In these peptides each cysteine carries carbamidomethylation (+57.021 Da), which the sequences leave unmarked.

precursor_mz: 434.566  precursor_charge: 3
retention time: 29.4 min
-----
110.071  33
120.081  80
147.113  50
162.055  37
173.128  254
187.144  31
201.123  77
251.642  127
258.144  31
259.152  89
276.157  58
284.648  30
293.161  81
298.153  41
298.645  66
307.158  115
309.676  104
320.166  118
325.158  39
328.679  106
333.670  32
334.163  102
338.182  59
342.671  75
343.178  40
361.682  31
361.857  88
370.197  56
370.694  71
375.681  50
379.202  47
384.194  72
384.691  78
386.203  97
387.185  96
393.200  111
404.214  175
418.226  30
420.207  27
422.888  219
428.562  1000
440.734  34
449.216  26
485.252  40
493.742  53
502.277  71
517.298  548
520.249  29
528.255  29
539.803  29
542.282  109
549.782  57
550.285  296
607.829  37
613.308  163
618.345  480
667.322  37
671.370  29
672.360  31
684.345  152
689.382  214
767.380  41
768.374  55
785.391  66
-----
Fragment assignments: 147.113 = y1 +K, 276.157 = y2 +E, 404.214 = y3 +Q, 517.298 = y4 +L, 259.152 = y4 2+, 618.345 = y5 +T, 309.676 = y5 2+, 689.382 = y6 +A, 607.829 = y10 2+, 201.123 = b2 +SL, 338.182 = b3 +H, 485.252 = b4 +F, 613.308 = b5 +Q, 307.158 = b5 2+, 684.345 = b6 +A, 785.391 = b7 +T, 393.200 = b7 2+, 258.144 = y2-H2O, 386.203 = y3-H2O, 387.185 = y3-NH3, 671.370 = y6-H2O, 672.360 = y6-NH3, 542.282 = y9-H2O 2+, 298.153 = b5-H2O 2+, 298.645 = b5-NH3 2+, 667.322 = b6-NH3, 333.670 = b6-H2O 2+, 334.163 = b6-NH3 2+, 767.380 = b7-H2O, 768.374 = b7-NH3, 384.194 = b7-H2O 2+, 384.691 = b7-NH3 2+, 440.734 = b8-H2O 2+, 173.128 = a2, 428.562 = parent-H2O 3+, 110.071 = imm H, 120.081 = imm F
Matches:
- SLHFQATLQEK 0.99
Molecular formula: C58H92N16O18; Calculated mass: 1300.6776 Da; Share of listed intensity explained: 72%; Bonds covered: 10 of 10

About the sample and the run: Sample details: run type: standard. Which fragmentation method? HCD. No biological sample was used; the peptides were synthesised.